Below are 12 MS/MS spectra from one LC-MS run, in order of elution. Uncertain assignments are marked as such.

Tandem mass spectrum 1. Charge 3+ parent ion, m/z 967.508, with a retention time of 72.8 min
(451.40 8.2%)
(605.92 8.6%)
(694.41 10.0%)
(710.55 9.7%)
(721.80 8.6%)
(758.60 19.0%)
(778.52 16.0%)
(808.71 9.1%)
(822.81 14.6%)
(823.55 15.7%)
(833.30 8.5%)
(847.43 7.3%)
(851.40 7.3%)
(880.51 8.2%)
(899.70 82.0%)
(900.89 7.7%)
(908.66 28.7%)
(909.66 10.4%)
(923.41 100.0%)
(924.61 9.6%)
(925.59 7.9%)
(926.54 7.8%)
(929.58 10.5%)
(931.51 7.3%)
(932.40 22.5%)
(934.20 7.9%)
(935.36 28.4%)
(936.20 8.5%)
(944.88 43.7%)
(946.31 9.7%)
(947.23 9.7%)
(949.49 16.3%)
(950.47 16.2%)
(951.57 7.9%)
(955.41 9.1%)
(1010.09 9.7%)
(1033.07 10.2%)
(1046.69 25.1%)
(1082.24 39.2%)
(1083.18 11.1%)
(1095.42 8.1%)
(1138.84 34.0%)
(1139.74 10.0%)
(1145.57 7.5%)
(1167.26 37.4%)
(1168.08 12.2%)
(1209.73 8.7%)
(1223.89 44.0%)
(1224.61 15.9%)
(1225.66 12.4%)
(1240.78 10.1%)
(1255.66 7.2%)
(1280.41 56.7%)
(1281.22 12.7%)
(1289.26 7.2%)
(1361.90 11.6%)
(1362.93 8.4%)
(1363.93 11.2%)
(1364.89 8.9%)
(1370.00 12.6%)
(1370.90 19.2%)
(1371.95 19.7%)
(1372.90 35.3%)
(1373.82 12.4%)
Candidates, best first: unknown

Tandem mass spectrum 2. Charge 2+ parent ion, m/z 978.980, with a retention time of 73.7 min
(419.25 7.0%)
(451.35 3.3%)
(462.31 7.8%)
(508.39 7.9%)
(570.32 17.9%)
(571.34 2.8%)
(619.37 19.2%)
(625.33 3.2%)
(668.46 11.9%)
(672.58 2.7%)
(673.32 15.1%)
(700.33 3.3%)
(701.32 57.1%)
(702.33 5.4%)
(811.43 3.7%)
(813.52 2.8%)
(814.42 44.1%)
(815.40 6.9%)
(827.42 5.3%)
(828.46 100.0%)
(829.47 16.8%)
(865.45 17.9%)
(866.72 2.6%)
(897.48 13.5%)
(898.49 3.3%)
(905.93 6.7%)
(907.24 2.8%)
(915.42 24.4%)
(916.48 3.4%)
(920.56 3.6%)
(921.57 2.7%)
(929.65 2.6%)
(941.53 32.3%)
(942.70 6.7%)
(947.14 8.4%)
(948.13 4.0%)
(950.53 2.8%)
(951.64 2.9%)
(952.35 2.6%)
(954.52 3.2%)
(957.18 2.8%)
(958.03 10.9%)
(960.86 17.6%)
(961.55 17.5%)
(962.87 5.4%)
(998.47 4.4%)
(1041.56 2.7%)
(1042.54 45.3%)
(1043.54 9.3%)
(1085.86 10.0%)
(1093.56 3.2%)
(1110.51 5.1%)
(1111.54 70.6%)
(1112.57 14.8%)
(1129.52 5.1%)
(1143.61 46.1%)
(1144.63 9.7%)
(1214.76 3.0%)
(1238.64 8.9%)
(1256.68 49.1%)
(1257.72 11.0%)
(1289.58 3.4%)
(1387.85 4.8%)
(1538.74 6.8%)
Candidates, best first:
1) [TMTpro]-NC[Trioxidation]MLTTIC[Carbamidomethyl]C[Carbamidomethyl]GK[TMTpro] - probable, 90%
Peak labels: b1+ 419.25, y1+ 451.35, y2+ 508.39, b2+ 570.32, b2+ isotope 571.34, y3+ 668.46, a3+ 673.32, b3+ 701.32, b3+ isotope 702.33, y4-NH3+ 811.43, b4+ 814.42, b4+ isotope 815.40, y4+ 828.46, y4+ isotope 829.47, b5-H2O+ 897.48, b5+ 915.42, b5+ isotope 916.48, y5+ 941.53, y5+ isotope 942.70, b6-H2O+ 998.47, y6+ 1042.54, y6+ isotope 1043.54, b7-H2O+ 1111.54, b7+ 1129.52, y7+ 1143.61, y7+ isotope 1144.63, y8-H2O+ 1238.64, y8+ 1256.68, y8+ isotope 1257.72, b8+ 1289.58, y9+ 1387.85, y10+ 1538.74

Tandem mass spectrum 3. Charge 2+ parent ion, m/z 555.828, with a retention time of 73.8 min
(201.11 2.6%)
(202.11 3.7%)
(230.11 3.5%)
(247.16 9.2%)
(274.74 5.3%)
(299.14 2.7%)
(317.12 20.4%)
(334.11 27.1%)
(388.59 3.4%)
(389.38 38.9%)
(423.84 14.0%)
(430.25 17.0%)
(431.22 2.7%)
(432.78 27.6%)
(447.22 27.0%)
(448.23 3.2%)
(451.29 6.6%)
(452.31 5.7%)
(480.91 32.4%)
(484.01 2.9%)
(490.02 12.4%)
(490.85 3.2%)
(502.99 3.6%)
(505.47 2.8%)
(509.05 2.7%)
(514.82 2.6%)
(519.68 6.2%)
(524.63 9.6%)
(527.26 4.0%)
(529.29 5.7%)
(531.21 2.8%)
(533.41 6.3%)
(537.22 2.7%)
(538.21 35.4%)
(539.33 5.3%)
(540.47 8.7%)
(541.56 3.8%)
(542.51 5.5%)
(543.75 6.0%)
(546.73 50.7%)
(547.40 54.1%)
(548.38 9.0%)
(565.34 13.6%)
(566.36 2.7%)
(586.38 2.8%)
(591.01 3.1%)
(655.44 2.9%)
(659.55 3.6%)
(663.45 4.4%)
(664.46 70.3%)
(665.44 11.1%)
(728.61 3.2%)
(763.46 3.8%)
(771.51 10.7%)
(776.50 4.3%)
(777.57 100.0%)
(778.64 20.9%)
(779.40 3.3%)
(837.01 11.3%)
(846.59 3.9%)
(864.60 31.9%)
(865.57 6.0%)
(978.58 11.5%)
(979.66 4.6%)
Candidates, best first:
1) [TMTpro]-FIVLSNN - confident, 99%
Peak labels: y2-NH3+ 230.11, y2+ 247.16, y3-NH3+ 317.12, y3+ 334.11, y4-NH3+ 430.25, y4-NH3+ isotope 431.22, y4+ 447.22, y4+ isotope 448.23, b1+ 452.31, y5-NH3+ 529.29, p-H2O++ 546.73, b2+ 565.34, b2+ isotope 566.36, b3+ 664.46, b3+ isotope 665.44, b4+ 777.57, b4+ isotope 778.64, b5-H2O+ 846.59, b5+ 864.60, b5+ isotope 865.57, b6+ 978.58, b6+ isotope 979.66

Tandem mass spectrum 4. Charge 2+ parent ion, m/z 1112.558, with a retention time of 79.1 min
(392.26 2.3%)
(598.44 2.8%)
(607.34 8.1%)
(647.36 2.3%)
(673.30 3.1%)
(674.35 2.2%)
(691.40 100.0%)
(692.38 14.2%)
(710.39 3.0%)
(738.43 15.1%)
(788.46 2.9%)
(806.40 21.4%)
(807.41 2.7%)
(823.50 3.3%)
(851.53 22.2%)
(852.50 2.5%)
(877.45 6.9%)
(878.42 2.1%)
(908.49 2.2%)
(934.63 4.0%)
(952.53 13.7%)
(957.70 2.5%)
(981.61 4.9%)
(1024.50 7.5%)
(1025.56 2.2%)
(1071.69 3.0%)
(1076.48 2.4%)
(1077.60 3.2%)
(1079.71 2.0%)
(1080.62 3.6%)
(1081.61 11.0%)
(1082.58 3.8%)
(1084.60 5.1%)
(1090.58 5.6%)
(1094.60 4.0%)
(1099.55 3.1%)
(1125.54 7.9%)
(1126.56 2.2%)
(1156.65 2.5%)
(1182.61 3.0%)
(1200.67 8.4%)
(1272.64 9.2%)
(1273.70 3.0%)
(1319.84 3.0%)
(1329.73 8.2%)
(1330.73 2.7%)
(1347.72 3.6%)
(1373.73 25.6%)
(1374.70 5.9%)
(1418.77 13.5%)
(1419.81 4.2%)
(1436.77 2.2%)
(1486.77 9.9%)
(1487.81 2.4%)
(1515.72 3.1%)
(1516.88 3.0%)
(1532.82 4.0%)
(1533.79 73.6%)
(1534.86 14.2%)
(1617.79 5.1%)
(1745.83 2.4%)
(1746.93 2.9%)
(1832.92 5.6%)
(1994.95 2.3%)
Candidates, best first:
1) [TMTpro]-SSQMITFTFAN[Deamidated]GGVATMR - confident, 98%
Peak labels: b1+ 392.26, b3+ 607.34, y7-H2O+ 673.30, y7+ 691.40, y7+ isotope 692.38, a4+ 710.39, b4+ 738.43, y8-H2O+ 788.46, y8+ 806.40, y8+ isotope 807.41, a5+ 823.50, b5+ 851.53, b5+ isotope 852.50, y9+ 877.45, y9+ isotope 878.42, b6-H2O+ 934.63, b6+ 952.53, y10+ 1024.50, y10+ isotope 1025.56, a7+ 1071.69, b7-H2O+ 1081.61, b7+ 1099.55, y11+ 1125.54, y11+ isotope 1126.56, b8-H2O+ 1182.61, b8+ 1200.67, y12+ 1272.64, y12+ isotope 1273.70, b9-H2O+ 1329.73, b9+ 1347.72, y13+ 1373.73, y13+ isotope 1374.70, b10+ 1418.77, b10+ isotope 1419.81, y14+ 1486.77, y14+ isotope 1487.81, b11-H2O+ 1515.72, b11+ 1533.79, b11+ isotope 1534.86, y15+ 1617.79, y16+ 1745.83, b14+ 1746.93, y17+ 1832.92

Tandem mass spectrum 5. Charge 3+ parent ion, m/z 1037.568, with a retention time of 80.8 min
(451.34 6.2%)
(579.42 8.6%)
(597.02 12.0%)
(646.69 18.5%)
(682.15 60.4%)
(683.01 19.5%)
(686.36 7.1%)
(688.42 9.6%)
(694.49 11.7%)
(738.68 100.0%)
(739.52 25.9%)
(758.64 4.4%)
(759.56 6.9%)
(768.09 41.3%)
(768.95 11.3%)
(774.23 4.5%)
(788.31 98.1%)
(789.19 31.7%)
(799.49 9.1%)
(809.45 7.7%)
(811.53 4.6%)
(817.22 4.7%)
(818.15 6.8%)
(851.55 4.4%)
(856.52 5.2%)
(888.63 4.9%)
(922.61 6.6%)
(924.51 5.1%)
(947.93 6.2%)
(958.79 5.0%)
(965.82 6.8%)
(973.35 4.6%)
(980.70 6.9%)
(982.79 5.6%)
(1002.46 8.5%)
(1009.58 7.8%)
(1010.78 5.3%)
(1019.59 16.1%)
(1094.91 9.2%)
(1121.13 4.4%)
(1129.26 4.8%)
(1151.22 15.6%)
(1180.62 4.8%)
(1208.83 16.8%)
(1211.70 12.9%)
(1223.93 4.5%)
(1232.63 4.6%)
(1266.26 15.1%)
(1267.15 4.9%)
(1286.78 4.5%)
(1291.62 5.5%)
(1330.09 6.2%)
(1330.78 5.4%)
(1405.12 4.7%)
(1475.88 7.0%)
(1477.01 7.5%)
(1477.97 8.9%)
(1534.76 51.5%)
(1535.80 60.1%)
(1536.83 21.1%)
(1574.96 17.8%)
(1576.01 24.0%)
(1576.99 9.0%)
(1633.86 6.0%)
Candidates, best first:
1) [TMTpro]-RN[Deamidated]IPPYFVALVPQEEELDDQK[TMTpro] selected as M+1 - likely, 75%
2) [TMTpro]-RNIPPYFVALVPQ[Deamidated]EEELDDQK[TMTpro] selected as M+1 - unlikely, 15%
Peak labels for the first candidate: y1+ 451.34, y2+ 579.42, b9++ 682.15, y3+ 694.49, b10++ 738.68, y10++ 768.09, b11++ 788.31, y4+ 809.45, y5+ 922.61, b14++ 965.82, b16++ 1094.91, b17++ 1151.22, y7+ 1180.62, b18++ 1208.83, b19++ 1266.26, y8-H2O+ 1291.62, b10+ 1477.01, y10+ 1534.76, y10+ isotope 1535.80, b11+ 1576.01, b11+ isotope 1576.99, y11+ 1633.86

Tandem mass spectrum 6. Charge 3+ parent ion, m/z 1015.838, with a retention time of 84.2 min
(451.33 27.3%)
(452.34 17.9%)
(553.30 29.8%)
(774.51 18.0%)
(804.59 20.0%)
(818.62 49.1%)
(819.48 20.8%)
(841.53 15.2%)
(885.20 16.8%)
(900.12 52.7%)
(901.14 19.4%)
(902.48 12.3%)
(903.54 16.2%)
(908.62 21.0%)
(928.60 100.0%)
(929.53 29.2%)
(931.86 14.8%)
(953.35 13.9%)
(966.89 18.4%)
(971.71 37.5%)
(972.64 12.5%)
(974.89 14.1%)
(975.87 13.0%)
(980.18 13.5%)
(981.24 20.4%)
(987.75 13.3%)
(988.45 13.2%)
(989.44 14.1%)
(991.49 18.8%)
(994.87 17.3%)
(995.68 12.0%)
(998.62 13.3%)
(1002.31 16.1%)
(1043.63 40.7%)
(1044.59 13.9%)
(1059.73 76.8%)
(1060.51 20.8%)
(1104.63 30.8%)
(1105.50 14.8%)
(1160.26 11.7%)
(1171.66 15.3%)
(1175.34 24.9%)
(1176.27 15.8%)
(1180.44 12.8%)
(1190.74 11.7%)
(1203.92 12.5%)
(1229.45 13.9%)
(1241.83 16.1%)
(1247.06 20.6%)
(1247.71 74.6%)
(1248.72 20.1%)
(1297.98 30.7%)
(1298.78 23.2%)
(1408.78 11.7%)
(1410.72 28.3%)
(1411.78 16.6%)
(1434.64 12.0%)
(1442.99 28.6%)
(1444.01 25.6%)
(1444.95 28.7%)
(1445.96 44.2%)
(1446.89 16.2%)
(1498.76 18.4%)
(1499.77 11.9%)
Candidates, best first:
1) [TMTpro]-FTPPLEDSC[Carbamidomethyl]FHYGFN[Deamidated]SNYLK[TMTpro] - probable, 90%
2) [TMTpro]-FTPPLEDSC[Carbamidomethyl]FHYGFNSN[Deamidated]YLK[TMTpro] - unlikely, 10%
Peak labels for the first candidate: y1+ 451.33, b2+ 553.30, y10++ 774.51, b11++ 818.62, y4+ 841.53, b12++ 900.12, y5+ 928.60, y5+ isotope 929.53, y13++ 971.71, b14++ 1002.31, y6+ 1043.63, y6+ isotope 1044.59, b15++ 1059.73, b7+ 1104.63, b7+ isotope 1105.50, b17++ 1160.26, y7+ 1190.74, b18++ 1241.83, y18++ 1247.06, y8+ 1247.71, y8+ isotope 1248.72, y19++ or b19++ 1297.98, y9+ 1410.72, y9+ isotope 1411.78, b10+ 1498.76, b10+ isotope 1499.77

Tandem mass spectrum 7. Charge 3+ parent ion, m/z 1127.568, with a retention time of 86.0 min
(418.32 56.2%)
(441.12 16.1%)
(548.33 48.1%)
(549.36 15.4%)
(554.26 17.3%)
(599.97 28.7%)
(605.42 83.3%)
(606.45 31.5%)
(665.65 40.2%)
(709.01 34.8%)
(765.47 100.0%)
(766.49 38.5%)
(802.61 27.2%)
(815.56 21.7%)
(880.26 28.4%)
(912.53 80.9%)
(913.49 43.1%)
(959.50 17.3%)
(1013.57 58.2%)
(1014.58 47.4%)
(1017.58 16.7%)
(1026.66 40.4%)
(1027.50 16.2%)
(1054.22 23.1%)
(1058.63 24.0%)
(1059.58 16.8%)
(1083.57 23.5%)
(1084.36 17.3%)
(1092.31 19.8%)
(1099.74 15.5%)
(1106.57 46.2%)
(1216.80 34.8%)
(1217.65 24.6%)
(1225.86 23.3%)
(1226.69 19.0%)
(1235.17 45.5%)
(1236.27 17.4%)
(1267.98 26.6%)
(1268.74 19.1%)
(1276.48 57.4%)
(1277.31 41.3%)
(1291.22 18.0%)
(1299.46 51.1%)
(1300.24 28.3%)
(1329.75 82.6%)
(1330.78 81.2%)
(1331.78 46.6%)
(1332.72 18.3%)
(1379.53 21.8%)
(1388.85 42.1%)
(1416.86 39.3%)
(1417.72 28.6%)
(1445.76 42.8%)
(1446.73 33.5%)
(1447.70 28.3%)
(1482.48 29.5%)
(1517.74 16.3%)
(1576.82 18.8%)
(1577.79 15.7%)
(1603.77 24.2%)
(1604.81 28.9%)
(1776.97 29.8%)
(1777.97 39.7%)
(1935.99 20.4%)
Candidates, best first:
1) [TMTpro]-LPSNVDQSALSC[Carbamidomethyl]SLSADGM[Oxidation]LTFC[Carbamidomethyl]GPK[TMTpro] selected as M+1 - likely, 80%
2) anything else - unlikely, 20%
Peak labels: b1+ 418.32, y2+ 548.33, y2+ isotope 549.36, y3+ 605.42, y3+ isotope 606.45, y4+ 765.47, y4+ isotope 766.49, y12++ 802.61, b5+ 815.56, b14-H2O++ 880.26, y5+ 912.53, y5+ isotope 913.49, y6+ 1013.57, y6+ isotope 1014.58, b18++ 1054.22, b7+ 1058.63, b7+ isotope 1059.58, b9+ or y20-H2O++ 1216.80, y20++ or b21-H2O++ 1225.86, b22-H2O++ 1299.46, b10+ 1329.75, b24++ or b11+ 1416.86, y10+ 1445.76, y10+ isotope 1446.73, b12+ 1576.82, b12+ isotope 1577.79, y12+ 1603.77, y12+ isotope 1604.81, b14+ 1776.97, b14+ isotope 1777.97

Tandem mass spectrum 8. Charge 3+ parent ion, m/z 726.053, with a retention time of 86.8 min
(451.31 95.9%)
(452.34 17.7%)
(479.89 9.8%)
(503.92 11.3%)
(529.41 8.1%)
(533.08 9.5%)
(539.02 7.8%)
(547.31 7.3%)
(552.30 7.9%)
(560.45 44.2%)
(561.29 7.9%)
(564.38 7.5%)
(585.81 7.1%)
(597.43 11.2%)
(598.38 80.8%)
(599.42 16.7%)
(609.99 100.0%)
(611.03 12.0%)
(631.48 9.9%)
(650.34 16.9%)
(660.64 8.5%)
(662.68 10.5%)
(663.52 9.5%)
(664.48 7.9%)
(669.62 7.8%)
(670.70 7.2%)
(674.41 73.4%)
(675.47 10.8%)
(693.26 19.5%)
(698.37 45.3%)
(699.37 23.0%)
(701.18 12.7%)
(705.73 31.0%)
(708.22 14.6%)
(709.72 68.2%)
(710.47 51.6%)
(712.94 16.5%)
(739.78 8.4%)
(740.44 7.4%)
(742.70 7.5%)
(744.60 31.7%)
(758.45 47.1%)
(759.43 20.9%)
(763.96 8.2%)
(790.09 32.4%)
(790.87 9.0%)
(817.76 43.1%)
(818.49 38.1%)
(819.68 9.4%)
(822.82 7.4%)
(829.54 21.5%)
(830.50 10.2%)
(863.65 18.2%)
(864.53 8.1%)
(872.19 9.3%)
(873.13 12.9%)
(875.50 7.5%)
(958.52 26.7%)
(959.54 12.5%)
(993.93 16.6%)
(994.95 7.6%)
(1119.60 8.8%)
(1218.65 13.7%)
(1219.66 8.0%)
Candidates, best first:
1) [TMTpro]-N[Deamidated]MFPPNLVEAC[Carbamidomethyl]FK[TMTpro] - probable, 95%
Peak labels: y1+ 451.31, y1+ isotope 452.34, y5++ 479.89, b6++ 503.92, y6++ 529.41, b7++ 560.45, y7++ 585.81, y2+ 598.38, y2+ isotope 599.42, b8++ 609.99, b9++ 674.41, b3+ 698.37, b3+ isotope 699.37, b10++ 709.72, y10++ 739.78, y3+ 758.45, y3+ isotope 759.43, b11++ 790.09, y4+ 829.54, y4+ isotope 830.50, b12++ 863.65, b5-NH3+ 875.50, y5+ 958.52, y5+ isotope 959.54, b7+ 1119.60, b8+ 1218.65, b8+ isotope 1219.66

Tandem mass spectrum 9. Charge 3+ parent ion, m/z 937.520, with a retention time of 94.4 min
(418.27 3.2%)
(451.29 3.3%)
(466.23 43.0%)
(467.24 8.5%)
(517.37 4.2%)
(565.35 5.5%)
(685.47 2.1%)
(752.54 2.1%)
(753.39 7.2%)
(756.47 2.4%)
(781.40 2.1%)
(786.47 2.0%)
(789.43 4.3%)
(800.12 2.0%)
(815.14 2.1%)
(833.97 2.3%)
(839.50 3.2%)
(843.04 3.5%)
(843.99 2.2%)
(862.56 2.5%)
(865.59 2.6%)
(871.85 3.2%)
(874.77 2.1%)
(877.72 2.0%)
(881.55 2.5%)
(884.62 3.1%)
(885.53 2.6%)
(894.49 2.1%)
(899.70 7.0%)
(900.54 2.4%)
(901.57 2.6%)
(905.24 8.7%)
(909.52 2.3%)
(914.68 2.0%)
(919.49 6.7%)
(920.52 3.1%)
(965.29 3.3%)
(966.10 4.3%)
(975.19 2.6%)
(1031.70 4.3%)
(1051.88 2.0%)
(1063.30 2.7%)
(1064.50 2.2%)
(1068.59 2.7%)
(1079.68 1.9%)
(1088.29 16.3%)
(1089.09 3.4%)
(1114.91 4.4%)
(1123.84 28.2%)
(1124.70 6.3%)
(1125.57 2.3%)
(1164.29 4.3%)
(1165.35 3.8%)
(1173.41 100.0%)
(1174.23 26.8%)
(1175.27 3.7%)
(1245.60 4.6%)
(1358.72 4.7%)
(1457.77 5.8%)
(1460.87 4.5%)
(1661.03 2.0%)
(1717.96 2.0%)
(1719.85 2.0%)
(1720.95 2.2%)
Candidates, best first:
1) [TMTpro]-LVAC[Carbamidomethyl]AQN[Deamidated]GLEVSLSSLNLAVPPPR - probable, 85%
2) anything else - unlikely, 15%
Peak labels: b1+ 418.27, y4+ 466.23, y4+ isotope 467.24, b2+ 517.37, y5+ 565.35, b17++ 1031.70, b18++ 1088.29, b19++ 1123.84, b20++ 1173.41, b11+ 1460.87, b13+ 1661.03

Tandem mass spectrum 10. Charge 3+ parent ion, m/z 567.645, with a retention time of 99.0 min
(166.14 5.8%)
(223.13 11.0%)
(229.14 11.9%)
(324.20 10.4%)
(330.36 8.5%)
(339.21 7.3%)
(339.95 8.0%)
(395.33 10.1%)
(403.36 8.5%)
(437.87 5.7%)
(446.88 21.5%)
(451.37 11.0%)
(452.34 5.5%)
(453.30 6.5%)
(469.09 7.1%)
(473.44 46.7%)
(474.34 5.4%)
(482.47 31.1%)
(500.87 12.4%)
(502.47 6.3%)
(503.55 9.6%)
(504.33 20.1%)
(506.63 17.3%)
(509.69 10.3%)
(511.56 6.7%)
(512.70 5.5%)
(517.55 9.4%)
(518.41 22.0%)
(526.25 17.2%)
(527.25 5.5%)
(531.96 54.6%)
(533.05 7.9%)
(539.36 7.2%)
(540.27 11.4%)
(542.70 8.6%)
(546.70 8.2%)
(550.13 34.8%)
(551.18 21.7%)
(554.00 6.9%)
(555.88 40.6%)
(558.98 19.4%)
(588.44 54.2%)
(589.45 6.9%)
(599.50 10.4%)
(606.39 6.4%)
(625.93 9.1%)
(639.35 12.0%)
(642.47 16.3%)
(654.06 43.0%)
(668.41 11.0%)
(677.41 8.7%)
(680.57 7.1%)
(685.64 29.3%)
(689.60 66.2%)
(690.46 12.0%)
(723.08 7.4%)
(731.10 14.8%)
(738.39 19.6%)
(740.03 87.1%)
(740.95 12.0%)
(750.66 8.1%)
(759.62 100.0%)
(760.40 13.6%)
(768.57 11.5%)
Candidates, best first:
1) [TMTpro]-LSTAQSAVLMATGF - probable, 90%
Peak labels: y1+ 166.14, y2+ 223.13, y3+ 324.20, y4+ 395.33, b7-H2O++ 473.44, b7++ 482.47, y5+ 526.25, y5+ isotope 527.25, b8++ 531.96, b9++ 588.44, b3+ 606.39, y6+ 639.35, b10++ 654.06, b4+ 677.41, b11-H2O++ 680.57, b11++ 689.60, b12-H2O++ 731.10, y7+ 738.39, b12++ 740.03, b13-H2O++ 759.62, b13++ 768.57

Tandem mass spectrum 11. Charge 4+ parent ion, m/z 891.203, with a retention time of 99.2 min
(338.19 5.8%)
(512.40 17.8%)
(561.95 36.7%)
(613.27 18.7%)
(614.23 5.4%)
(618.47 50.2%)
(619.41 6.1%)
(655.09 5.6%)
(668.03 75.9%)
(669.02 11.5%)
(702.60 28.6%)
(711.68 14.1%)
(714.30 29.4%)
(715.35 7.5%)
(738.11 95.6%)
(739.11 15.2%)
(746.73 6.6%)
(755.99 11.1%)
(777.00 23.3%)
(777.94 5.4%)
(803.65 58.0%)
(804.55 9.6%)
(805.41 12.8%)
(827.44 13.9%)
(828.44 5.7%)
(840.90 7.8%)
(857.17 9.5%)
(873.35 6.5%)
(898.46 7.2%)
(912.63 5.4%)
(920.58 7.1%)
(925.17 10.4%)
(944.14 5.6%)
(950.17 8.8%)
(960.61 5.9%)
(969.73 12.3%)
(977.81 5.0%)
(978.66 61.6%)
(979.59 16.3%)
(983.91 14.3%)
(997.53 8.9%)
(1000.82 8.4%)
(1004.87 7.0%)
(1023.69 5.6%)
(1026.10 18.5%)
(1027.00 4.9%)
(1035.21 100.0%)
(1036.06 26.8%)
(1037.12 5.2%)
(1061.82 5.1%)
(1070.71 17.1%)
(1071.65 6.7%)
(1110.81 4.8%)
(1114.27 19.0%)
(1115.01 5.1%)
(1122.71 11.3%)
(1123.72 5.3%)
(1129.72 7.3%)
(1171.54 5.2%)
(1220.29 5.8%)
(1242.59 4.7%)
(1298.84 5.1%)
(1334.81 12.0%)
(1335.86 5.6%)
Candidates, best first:
1) [TMTpro]-LYQSNLVLVSAIN[Deamidated]GAC[Carbamidomethyl]PAGGC[Carbamidomethyl]LVALTC[Carbamidomethyl]DYR selected as M+1 - probable, 90%
Peak labels: y2+ 338.19, b7++ 561.95, y4+ 613.27, y4+ isotope 614.23, b8++ 618.47, b9++ 668.03, b10++ 711.68, y5+ 714.30, y5+ isotope 715.35, y14++ 777.00, b12++ 803.65, y6+ 827.44, y6+ isotope 828.44, y15++ 857.17, y7+ 898.46, b15++ 925.17, y18++ 978.66, y8+ 997.53, b6+ 1023.69, y19-H2O++ 1026.10, y19++ 1035.21, y20++ 1070.71, y21++ 1114.27, b7+ 1122.71, b7+ isotope 1123.72, y23++ 1220.29, b9+ 1334.81, b9+ isotope 1335.86

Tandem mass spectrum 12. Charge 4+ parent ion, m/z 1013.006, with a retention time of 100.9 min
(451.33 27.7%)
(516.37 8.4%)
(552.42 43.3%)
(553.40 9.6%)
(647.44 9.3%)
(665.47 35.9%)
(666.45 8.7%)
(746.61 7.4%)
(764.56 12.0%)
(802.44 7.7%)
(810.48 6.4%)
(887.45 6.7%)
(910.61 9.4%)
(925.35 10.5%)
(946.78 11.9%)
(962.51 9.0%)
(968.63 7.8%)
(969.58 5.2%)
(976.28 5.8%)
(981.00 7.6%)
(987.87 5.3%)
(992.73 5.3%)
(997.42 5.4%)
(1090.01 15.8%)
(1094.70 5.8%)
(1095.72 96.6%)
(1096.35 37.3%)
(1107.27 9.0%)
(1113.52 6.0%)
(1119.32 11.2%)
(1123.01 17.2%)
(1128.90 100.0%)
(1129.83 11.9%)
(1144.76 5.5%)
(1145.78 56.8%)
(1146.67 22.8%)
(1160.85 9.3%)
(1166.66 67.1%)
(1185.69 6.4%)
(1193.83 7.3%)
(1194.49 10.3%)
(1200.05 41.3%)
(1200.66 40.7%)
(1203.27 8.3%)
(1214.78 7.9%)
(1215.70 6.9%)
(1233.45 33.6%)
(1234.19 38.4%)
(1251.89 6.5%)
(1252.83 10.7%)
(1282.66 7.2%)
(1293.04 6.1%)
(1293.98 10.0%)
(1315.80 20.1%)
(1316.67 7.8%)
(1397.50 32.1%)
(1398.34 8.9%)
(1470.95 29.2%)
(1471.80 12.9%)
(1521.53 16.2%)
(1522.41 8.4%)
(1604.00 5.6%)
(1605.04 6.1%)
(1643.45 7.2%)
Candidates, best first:
1) [TMTpro]-FSDAGQPM[Oxidation]SFVLEFHFEPNEYFTNEVLTK[TMTpro] selected as M+1 - likely, 80%
2) anything else - unlikely, 20%
Peak labels: y1+ 451.33, y2+ 552.42, y2+ isotope 553.40, y3-H2O+ 647.44, y3+ 665.47, y3+ isotope 666.45, y4-H2O+ 746.61, y4+ 764.56, b6+ 910.61, y24+++ 1090.01, b17++ 1145.78, b18++ 1194.49, y28+++ 1200.05, b20++ 1315.80, b21++ 1397.50, b22++ 1470.95, y22++ or b23++ 1521.53

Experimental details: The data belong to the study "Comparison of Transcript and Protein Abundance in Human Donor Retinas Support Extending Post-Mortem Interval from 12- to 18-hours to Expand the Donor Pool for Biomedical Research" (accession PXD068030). Biological source: Homo sapiens. Sample conditions: material: retina (macular punch inferior to fovea); mixed in multiplex: post-mortem interval 12 h and 18 h, 7 donors; fraction: high pH fraction 30% acetonitrile. Proteolysis was carried out with trypsin. Instrument: Orbitrap Eclipse, CID. Expect fragment mass errors of up to 0.5 m/z.